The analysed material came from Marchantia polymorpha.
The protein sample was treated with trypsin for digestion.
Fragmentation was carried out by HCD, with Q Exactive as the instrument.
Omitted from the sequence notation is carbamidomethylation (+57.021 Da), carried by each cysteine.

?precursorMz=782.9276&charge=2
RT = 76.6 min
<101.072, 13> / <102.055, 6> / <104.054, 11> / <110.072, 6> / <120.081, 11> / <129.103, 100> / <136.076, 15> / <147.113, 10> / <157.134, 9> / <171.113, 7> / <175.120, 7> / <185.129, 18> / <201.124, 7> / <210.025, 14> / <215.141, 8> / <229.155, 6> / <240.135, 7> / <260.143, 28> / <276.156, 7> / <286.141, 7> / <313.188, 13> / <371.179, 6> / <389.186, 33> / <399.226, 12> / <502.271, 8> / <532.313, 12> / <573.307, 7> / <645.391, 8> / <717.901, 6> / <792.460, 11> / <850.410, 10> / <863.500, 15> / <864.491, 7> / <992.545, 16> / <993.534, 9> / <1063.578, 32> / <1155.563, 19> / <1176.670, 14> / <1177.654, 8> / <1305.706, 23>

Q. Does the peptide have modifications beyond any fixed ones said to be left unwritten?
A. Negative.

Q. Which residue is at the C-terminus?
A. The residue is lysine (K).

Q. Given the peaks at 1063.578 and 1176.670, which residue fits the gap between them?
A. The peaks are 113.092 apart, matching leucine or isoleucine (L/I) with residue mass 113.084.

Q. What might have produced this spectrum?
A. MKEIAEAFLGNTIK
Estimated confidence: high, 99%
Other possibilities: -

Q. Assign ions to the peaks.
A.
- 102.06: immonium E
- 104.05: immonium M
- 120.08: immonium F
- 129.10: y1-H2O
- 147.11: y1
- 157.13: int(IA-CO)
- 171.11: int(LG)
- 185.13: int(IA)
- 215.14: int(TI)
- 260.14: b2
- 371.18: b3-H2O
- 389.19: b3
- 502.27: b4
- 532.31: y5
- 573.31: b5
- 645.39: y6
- 792.46: y7
- 863.50: y8
- 992.55: y9
- 1063.58: y10
- 1176.67: y11
- 1305.71: y12

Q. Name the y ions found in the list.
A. y1, y5, y6, y7, y8, y9, y10, y11 and y12.

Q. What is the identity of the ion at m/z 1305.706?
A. The peak at m/z 1305.706 is assigned to y12, which represents the last 12 residues (EIAEAFLGNTIK), charge 1+.